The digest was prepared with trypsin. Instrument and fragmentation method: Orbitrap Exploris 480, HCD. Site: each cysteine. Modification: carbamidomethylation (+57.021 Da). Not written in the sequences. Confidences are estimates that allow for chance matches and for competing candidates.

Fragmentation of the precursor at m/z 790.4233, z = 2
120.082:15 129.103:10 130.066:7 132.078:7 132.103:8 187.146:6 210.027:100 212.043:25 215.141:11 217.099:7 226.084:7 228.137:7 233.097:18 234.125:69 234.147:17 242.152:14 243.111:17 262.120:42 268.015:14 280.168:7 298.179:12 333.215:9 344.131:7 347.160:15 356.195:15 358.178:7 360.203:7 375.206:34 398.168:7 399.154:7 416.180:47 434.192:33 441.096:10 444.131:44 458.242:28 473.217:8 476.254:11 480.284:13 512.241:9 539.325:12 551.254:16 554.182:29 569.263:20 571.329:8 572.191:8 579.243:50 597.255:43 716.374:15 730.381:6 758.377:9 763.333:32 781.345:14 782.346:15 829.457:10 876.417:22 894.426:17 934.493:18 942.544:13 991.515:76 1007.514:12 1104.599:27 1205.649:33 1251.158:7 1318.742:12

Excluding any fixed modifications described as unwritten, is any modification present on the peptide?
No reportable modification.

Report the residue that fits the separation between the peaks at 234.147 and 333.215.
They sit 99.068 apart, and that matches valine (V) (residue mass 99.068).

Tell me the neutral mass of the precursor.
Computed: 1578.832 Da. Method: (m/z − 1.00728) × 2.

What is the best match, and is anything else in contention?
NFLTIGPEDIFVSK (prob. 99%)

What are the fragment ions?
F immonium = 120.082; y1-H2O = 129.103; a2 = 234.125; y2 = 234.147; b2 = 262.120; y3 = 333.215; b3-NH3 = 358.178; b3 = 375.206; int. GPED = 399.154; b4-H2O = 458.242; b4 = 476.254; y4 = 480.284; b5-H2O = 571.329; y8 = 934.493; y9 = 991.515; y10 = 1104.599; y11 = 1205.649; y12 = 1318.742

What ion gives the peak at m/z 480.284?
The peak at m/z 480.284 comes from y4, that is, the last 4 residues (FVSK), charge 1+.